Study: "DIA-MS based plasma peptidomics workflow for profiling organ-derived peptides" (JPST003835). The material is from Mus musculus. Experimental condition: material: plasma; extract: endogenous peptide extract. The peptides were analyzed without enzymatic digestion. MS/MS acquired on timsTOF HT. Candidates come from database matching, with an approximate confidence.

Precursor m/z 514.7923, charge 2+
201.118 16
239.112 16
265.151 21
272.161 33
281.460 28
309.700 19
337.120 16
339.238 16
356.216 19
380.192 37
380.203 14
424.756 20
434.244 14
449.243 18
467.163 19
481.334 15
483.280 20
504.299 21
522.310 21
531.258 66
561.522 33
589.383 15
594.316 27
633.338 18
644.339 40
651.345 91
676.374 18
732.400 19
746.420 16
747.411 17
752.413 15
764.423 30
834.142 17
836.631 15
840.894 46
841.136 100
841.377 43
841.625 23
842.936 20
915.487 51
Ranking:
  IGTILHEVF (prob. 98%)
Modified residues: none | Formula: C49H77N11O13 | Precursor mass error: -0.2 ppm | Bonds covered: 5 of 8 | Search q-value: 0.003 | Protein match: DNA replication ATP-dependent helicase/nuclease DNA2 (Dna2, Q6ZQJ5) | Location: 159-167 | Organism: Mus musculus | Observed mass: 1027.570 Da | Order not shown by the fragments: G2-T3, H6-E7, V8-F9
Identified fragments:
265.151: y2
272.161: b3
380.192: int(LHE)
449.243: y8-H2O++
531.258: y4
644.339: y5
746.420: b7-H2O
764.423: b7
915.487: y8